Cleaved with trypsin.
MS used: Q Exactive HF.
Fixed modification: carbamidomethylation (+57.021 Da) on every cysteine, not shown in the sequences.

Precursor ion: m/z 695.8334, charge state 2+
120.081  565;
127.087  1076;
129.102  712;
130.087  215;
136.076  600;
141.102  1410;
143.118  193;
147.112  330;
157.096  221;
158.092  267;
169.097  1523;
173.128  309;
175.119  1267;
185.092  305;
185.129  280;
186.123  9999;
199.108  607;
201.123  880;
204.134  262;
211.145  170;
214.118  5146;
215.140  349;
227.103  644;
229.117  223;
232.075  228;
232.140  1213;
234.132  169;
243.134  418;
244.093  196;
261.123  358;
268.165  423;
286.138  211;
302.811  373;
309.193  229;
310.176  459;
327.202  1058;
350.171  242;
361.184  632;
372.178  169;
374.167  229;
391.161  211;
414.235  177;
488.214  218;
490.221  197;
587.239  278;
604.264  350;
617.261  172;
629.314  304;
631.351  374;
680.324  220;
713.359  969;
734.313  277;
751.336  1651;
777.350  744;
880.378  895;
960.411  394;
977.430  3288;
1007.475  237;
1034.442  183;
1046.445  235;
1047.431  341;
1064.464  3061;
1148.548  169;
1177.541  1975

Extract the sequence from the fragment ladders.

The precursor appears at m/z 695.8334 with charge 2+; its neutral mass is 1389.652 Da.

y ladder as read from the C-terminus, with water plus a proton (19.018) as the base:
y1 175.119: +156.101 = R
y2 232.140: +57.021 = G
y3 361.184: +129.044 = E
y4 490.221: +129.037 = E
y5 604.264: +114.043 = N
y6 751.336: +147.072 = F
y7 880.378: +129.042 = E
y8 977.430: +97.052 = P
y9 1064.464: +87.034 = S
y10 1177.541: +113.077 = L/I
Gap between the last y ion and the whole peptide (MH+): 213.12 = a gap, perhaps G + R, or N + V

b-ion ladder, read starting at the N-terminus, from a single proton (1.007):
b2 214.118: +213.111 = a gap, perhaps G + R, or N + V
b3 327.202: +113.084 = L/I
b4 414.235: +87.033 = S

Reading, N- to C-terminus: <gap 213.111>LSPEFNEEGR (unresolved stretches are given as masses). Read L as L or I.

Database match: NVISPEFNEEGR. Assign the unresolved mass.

213.111 Da is NV, whose residues add up to 213.111.
Calculated mass 1389.652 Da; observed 1389.652 Da.

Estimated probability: 99%
Labelled peaks: 186.123 [a2], 214.118 [b2], 977.430 [y8], 1064.464 [y9], 1177.541 [y10], 751.336 [y6], 175.119 [y1], 232.140 [y2], 327.202 [b3], 880.378 [y7], 201.123 [internal-IS], 227.103 [internal-PE], 361.184 [y3], 199.108 [internal-PE-CO], 120.081 [F immonium], 310.176 [b3-NH3], 960.411 [y8-NH3], 604.264 [y5], 1047.431 [y9-NH3], 173.128 [internal-IS-CO], 185.092 [internal-SP], 587.239 [y5-NH3], 734.313 [y6-NH3], 158.092 [y1-NH3], 1046.445 [y9-H2O], 374.167 [internal-PEF], 309.193 [b3-H2O], 157.096 [internal-SP-CO], 488.214 [internal-PEFN], 391.161 [internal-EFN], 490.221 [y4], 244.093 [internal-NE], 414.235 [b4]